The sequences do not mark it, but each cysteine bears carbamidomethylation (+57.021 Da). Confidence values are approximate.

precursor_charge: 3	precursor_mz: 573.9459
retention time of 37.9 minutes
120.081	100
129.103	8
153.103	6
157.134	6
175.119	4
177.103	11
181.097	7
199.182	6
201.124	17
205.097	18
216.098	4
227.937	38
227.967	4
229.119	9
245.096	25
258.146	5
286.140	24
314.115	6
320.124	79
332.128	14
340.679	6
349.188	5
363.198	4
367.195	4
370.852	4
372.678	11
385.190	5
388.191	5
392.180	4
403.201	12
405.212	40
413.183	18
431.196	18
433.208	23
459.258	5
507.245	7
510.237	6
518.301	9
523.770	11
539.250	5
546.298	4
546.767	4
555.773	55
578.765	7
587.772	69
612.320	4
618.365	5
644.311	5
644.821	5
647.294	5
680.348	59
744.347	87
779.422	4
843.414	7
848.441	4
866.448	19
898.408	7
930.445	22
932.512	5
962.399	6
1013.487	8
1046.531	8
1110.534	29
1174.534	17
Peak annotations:
120.08,imm. F
175.12,y1+
177.10,a2+
201.12,internal DI-CO
205.10,b2+
229.12,internal DI
245.10,internal PM[Oxidation]
286.14,internal GDI
314.12,internal PM[Oxidation]S-H2O
320.12,b3+
332.13,internal PM[Oxidation]S
340.68,y6-CH4SO++
363.20,y3+
372.68,y6++
405.21,a4+
431.20,internal PM[Oxidation]SV
433.21,b4+
507.25,y9-CH4SO++
510.24,y4+
518.30,a5+
539.25,y9++
546.30,b5+
555.77,y10-CH4SO++
578.77,y10-H2O++
587.77,y10++
644.31,y11++
647.29,y5+
680.35,y6-CH4SO+
744.35,y6+
843.41,y7+
866.45,y8-CH4SO+
930.45,y8+
1013.49,y9-CH4SO+
1110.53,y10-CH4SO+
1174.53,y10+
Likeliest peptide: FGDIIPM[Oxidation]SVPHM[Oxidation]TSR - very high, 99%
Elemental formula: C74H118N20O23S2; Theoretical neutral mass: 1718.8120 Da; Mass error: +2.2 ppm; Share of listed intensity explained: 80%; Backbone bonds with an ion: 12 of 14; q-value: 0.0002; Neutral mass: 1718.816 Da; Order taken from the database: F1-G2, T13-S14

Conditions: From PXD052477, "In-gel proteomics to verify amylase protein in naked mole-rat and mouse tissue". Species listed for the study: Mus musculus and Heterocephalus glaber. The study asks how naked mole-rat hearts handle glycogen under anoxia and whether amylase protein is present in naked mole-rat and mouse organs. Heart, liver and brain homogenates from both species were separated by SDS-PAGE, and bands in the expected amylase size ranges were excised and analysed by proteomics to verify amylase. The sample: extract: in-gel tryptic digest. Cleavage enzyme: trypsin. Peptides were fragmented with HCD and the spectra were recorded on Orbitrap Exploris 480.